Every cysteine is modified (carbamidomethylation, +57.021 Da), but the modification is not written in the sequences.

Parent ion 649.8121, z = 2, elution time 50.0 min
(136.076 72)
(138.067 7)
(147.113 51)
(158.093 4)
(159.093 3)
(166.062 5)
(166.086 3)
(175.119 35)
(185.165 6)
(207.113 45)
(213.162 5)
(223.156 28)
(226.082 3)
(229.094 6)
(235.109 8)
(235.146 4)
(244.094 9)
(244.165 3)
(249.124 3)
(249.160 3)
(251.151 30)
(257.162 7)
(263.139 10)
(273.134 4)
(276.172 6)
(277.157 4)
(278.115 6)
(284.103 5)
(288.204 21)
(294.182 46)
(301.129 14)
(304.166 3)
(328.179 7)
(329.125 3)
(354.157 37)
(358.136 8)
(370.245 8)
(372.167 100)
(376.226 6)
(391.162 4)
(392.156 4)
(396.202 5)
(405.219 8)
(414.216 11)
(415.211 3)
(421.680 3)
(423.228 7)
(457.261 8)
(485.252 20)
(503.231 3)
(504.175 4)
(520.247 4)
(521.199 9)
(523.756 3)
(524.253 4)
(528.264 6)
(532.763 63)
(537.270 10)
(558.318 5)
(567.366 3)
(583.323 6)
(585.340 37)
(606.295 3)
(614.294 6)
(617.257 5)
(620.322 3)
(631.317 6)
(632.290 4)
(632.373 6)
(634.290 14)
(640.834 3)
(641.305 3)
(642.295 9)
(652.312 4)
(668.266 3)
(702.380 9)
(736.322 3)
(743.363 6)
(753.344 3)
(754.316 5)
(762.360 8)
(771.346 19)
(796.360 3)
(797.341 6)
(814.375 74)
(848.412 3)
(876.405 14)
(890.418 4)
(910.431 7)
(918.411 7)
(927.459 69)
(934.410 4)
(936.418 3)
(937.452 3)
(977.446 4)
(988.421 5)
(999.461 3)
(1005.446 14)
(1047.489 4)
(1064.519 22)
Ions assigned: 147.113: y1; 294.182: y2; 423.228: y3; 537.270: y4; 814.375: y6; 927.459: y7; 1064.519: y8; 532.763: y8^2; 614.294: y9^2; 235.109: b2; 372.167: b3; 485.252: b4; 762.360: b6; 876.405: b7; 1005.446: b8; 503.231: b8^2; 276.172: y2-H2O; 277.157: y2-NH3; 405.219: y3-H2O; 520.247: y4-NH3; 634.290: y5-NH3; 796.360: y6-H2O; 910.431: y7-NH3; 1047.489: y8-NH3; 523.756: y8-H2O^2; 524.253: y8-NH3^2; 354.157: b3-H2O; 988.421: b8-NH3; 207.113: a2; 457.261: a4; 848.412: a7; 977.446: a8; 641.305: precursor-NH3^2; 223.156: HL-CO internal; 226.082: NE-H2O internal; 229.094: NN internal; 244.094: NE internal; 251.151: HL internal; 273.134: YH-CO internal; 278.115: YN internal; 301.129: YH internal; 358.136: NNE internal; 391.162: NEF internal; 392.156: YNN internal; 414.216: YHL internal; 521.199: YNNE internal; 136.076: immonium Y
Candidates, best first:
1. AYHLYNNEFK, 0.99
Modified residues: none
Calculated monoisotopic mass: 1297.6091 Da
Protein's organism: Bombyx mori

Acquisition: This sample is of Bombyx mori origin. The sample: material: whole animal; time: pupa, day 3 post-pupation; stage: pupa. Protein cleavage by trypsin. Instrument: Orbitrap Exploris 480, HCD.